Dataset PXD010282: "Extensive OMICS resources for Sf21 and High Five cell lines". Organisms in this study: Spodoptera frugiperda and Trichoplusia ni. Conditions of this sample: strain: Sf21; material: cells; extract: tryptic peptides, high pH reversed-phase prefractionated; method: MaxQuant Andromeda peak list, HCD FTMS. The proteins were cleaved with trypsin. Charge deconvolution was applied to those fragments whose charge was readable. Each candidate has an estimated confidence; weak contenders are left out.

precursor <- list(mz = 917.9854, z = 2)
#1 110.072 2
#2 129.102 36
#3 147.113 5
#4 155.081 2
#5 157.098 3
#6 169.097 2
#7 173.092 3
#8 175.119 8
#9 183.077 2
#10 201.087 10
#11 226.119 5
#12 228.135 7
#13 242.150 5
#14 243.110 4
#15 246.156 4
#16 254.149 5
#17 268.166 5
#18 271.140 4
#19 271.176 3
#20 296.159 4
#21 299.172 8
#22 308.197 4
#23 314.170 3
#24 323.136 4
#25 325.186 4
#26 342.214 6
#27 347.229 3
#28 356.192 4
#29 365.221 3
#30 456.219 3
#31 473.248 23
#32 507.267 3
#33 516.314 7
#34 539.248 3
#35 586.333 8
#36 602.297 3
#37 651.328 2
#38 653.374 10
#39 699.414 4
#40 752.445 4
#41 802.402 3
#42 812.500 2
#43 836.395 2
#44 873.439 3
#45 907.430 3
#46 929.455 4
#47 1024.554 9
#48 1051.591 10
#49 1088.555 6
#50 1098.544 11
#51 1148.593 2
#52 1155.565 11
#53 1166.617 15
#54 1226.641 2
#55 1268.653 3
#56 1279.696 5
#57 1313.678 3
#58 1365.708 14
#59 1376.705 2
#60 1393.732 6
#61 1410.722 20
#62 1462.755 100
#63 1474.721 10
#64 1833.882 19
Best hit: EAIQNLN(+0.98)GEIVHGQAIK
Posterior probability: 0.99
Precursor error: -1.2 ppm; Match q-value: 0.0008; Species: Spodoptera frugiperda; Measured neutral mass: 1833.956 Da; Residues whose order the peaks leave open: E1-A2, Q4-N5, G8-I10, G13-I16
Fragment annotation: 147.113: y(1), 516.314: y(5), 653.374: y(6), 752.445: y(7), 1051.591: y(10), 1166.617: y(11), 1279.696: y(12), 201.087: b(2), 314.170: b(3), 129.102: y(1)-H2O, 183.077: b(2)-H2O, 296.159: b(3)-H2O, 539.248: b(5)-NH3, 651.328: b(12)-H2O++, 173.092: a(2), 110.072: H immonium